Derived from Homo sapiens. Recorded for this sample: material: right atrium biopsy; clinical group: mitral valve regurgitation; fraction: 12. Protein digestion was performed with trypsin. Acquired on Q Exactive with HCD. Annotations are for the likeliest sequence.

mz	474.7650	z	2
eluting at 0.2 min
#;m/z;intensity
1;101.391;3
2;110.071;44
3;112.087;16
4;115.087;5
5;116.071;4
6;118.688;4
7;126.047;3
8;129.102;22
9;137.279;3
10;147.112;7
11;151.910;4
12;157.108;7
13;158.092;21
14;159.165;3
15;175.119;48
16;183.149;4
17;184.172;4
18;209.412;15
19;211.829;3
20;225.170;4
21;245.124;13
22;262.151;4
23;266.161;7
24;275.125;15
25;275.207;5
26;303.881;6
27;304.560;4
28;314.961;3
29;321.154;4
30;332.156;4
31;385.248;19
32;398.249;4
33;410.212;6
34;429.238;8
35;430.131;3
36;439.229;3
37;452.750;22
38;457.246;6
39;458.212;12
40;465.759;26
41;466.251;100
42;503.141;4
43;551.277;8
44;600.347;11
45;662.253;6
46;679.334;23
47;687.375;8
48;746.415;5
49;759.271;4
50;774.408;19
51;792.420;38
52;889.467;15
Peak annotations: 175.12 [y1] | 262.15 [y2] | 551.28 [y5] | 679.33 [y6] | 792.42 [y7] | 398.25 [b3] | 600.35 [b5] | 687.38 [b6] | 774.41 [b7] | 157.11 [y1-H2O] | 158.09 [y1-NH3] | 245.12 [y2-NH3] | 332.16 [y3-NH3] | 746.42 [a7] | 465.76 [p-H2O++] | 466.25 [p-NH3++] | 112.09 [immonium R-NH3]
Proposed peptides:
* RLQTTSSR 0.99
Chemical formula: C37H69N15O14 | Error: +0.6 ppm | Residues whose order the peaks leave open: none